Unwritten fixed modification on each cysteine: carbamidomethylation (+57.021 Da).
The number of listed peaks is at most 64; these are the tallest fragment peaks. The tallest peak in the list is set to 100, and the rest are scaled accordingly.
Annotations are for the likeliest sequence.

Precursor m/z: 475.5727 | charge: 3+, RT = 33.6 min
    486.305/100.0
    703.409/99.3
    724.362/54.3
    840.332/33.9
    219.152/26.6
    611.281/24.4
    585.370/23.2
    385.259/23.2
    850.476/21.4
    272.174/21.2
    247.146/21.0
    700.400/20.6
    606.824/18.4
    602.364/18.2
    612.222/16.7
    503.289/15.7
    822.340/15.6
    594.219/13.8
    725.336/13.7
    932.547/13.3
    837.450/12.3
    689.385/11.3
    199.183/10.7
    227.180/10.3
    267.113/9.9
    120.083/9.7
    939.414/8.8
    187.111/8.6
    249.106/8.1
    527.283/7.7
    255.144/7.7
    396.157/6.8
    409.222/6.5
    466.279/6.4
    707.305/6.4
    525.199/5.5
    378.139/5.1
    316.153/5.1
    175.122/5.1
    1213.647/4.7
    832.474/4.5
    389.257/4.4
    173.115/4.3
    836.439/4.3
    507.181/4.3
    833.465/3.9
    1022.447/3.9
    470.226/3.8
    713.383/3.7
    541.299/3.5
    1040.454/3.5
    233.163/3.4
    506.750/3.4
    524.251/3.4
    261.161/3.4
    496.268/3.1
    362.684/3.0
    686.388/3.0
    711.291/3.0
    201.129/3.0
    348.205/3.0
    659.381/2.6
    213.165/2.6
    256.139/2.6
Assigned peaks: 175.122 = y1, 272.174 = y2, 385.259 = y3, 486.305 = y4, 585.370 = y5, 700.400 = y6, 267.113 = b2, 396.157 = b3, 525.199 = b4, 612.222 = b5, 840.332 = b7, 939.414 = b8, 1040.454 = b9, 255.144 = y2-17, 378.139 = b3-18, 507.181 = b4-18, 594.219 = b5-18, 707.305 = b6-18, 822.340 = b7-18, 1022.447 = b9-18, 316.153 = int SLD
Sequence: EHEESLDVTIPR - 99%
Mods: none
Elemental formula: C60H97N17O23
Calculated monoisotopic mass: 1423.6943 Da
Matched intensity: 41%
Bond coverage: 10 of 11
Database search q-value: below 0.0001
Measured neutral mass: 1423.696 Da
Order not fixed by the main ion series: E1-H2

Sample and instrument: Digestion enzyme: trypsin.